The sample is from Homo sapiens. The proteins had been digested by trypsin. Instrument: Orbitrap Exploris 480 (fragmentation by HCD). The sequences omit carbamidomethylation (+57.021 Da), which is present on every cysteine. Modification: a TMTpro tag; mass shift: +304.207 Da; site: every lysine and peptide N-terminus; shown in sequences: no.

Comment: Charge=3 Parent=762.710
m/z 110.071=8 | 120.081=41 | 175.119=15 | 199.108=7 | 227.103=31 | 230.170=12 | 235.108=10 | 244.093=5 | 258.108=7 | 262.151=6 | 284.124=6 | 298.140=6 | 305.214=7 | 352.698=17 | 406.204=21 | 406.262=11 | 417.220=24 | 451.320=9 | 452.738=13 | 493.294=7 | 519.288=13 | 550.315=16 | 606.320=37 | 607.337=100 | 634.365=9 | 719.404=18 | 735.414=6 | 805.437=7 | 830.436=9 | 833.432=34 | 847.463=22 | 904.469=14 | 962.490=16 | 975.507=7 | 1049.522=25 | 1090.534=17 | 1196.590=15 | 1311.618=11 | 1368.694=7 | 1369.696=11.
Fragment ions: imm. F 120.081, y1 175.119, PE-CO internal 199.108, PE internal 227.103, FS internal 235.108, DQ internal 244.093, AAD internal 258.108, y2 262.151, GPE internal 284.124, PEA internal 298.140, whole tag 305.214, y4 406.204, b1 406.262, b2 493.294, y5 519.288, b3 550.315, y6 606.320, b4 607.337, y7 719.404, a6 805.437, y8-NH3 830.436, b6 833.432, y8 847.463, b7 904.469, y9 962.490, b8 975.507, y10 1049.522, b9 1090.534, y11 1196.590, y12 1311.618
Best match: TSGGPEAADFSDQLSLGSSR
Certainty: 0.99
Monoisotopic mass: 2285.1096 Da | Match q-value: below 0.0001 | Source protein: RNA polymerase II-associated protein 1 (RPAP1, Q9BWH6) | Location: 1016-1035 | Taxon: Homo sapiens | Order not fixed by the main ion series: P5-E6, G17-S18